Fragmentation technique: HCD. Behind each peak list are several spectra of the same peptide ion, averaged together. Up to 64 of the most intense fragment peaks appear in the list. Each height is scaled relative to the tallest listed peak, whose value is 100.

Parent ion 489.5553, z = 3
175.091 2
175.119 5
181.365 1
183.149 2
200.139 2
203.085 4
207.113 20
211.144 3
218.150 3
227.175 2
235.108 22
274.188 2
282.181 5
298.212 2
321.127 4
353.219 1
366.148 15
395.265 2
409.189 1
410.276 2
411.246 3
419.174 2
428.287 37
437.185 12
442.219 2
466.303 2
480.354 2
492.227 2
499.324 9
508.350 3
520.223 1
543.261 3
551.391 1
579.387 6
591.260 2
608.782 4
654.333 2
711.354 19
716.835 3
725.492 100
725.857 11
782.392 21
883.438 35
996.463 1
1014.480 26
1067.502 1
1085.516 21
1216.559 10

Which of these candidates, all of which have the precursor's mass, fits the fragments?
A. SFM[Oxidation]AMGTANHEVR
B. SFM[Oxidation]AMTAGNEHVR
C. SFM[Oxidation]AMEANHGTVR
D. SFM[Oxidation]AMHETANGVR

The answer is B. Matched b and y ions: 9 for A, 12 for B, 8 for C and 8 for D.

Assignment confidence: fairly high, 90%
Other candidates: SFMAM[Oxidation]TAGNEHVR | very low, 10%
Fragment ions for the first candidate:
175.119: y1 +R
274.188: y2 +V
411.246: y3 +H
654.333: y5 +NE
711.354: y6 +G
782.392: y7 +A
883.438: y8 +T
442.219: y8²⁺
1014.480: y9 +M
1085.516: y10 +A
543.261: y10²⁺
235.108: b2 +SF
996.463: y9-H2O
1067.502: y10-H2O
520.223: b5-CH4SO
207.113: a2
175.091: int(AM-CO)
203.085: int(AM)
366.148: int(FM[Oxidation]A)